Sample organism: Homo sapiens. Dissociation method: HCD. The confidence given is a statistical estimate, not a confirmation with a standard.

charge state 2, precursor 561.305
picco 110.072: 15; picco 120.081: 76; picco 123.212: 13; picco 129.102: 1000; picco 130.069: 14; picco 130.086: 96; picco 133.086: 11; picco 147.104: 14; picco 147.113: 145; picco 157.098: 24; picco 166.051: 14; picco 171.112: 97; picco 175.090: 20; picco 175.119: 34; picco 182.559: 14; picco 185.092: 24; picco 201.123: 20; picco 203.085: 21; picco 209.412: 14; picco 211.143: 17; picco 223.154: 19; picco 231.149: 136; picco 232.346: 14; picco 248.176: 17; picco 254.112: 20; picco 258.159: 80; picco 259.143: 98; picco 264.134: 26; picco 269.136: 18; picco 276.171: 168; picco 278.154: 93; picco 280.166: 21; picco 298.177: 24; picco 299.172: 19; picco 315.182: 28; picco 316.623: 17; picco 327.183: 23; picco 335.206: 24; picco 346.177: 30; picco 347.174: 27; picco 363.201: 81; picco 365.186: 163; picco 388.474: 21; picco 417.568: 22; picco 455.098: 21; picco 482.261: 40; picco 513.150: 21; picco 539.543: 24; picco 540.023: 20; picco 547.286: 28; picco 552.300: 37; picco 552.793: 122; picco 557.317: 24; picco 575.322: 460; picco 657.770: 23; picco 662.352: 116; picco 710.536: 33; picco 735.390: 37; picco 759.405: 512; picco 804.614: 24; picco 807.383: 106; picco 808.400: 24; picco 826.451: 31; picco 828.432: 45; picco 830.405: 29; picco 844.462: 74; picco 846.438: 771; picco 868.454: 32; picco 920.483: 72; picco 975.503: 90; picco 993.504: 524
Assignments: {"120.081": "immonium F", "129.102": "y1-H2O", "130.086": "y1-NH3", "147.113": "y1", "157.098": "internal SP-CO", "185.092": "internal SP", "201.123": "internal LS", "211.143": "internal PL", "248.176": "a2", "258.159": "b2-H2O", "259.143": "b2-NH3", "276.171": "b2", "278.154": "y2", "280.166": "internal SPL-H2O", "298.177": "internal SPL", "335.206": "a3", "346.177": "b3-NH3", "347.174": "y3-H2O", "363.201": "b3", "365.186": "y3", "482.261": "internal PSPLS", "547.286": "b5", "552.300": "prec-H2O++", "552.793": "prec-NH3++", "557.317": "y5-H2O", "575.322": "y5", "662.352": "y6", "759.405": "y7", "826.451": "b8-H2O", "828.432": "y8-H2O", "844.462": "b8", "846.438": "y8", "975.503": "b9", "993.504": "y9"}
Peptide: KFSPSPLSMK (99%)
Modified residues: none
Chemical formula: C51H84N12O14S
Monoisotopic mass: 1120.5951 Da
Species: Homo sapiens
Measured neutral mass: 1120.595 Da
Order not fixed by the main ion series: P6-L7